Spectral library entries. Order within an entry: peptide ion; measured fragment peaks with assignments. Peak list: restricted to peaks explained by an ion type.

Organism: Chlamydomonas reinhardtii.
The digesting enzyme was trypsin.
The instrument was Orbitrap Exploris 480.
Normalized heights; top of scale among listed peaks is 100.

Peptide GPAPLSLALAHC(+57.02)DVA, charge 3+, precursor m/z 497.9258
  155.082,100 "b2"
  226.119,47 "b3"
  413.124,42 "internal-HC(+57.02)D"
  484.162,32 "internal-AHC(+57.02)D"
  280.166,28 "internal-PLS-H2O"
  298.177,26 "internal-PLS"
  505.277,22 "b6-H2O"
  523.290,20 "b6"
  322.189,19 "internal-LAH"
  436.257,16 "b5"
  636.373,12 "b7"
  198.125,11 "a3"
  408.262,11 "a5"
  208.109,11 "b3-H2O"
  189.124,10 "y2"
  601.241,10 "y5"
  618.363,10 "b7-H2O"
  672.280,9 "y6"
  583.230,9 "y5-H2O"
  393.225,9 "internal-ALAH"
  482.299,9 "internal-PLSLA"
  482.221,9 "internal-LAHC(+57.02)"
  411.262,8 "internal-PLSL"
  323.170,7 "b4"
  512.194,7 "internal-HC(+57.02)DV"
  369.135,7 "internal-AHC(+57.02)"
  595.384,7 "internal-PLSLAL"
  785.368,7 "y7"
  707.415,7 "b8"
  272.162,6 "internal-SLA"
  385.244,6 "internal-LSLA"
  767.357,5 "y7-H2O"
Estimated probability: 0.99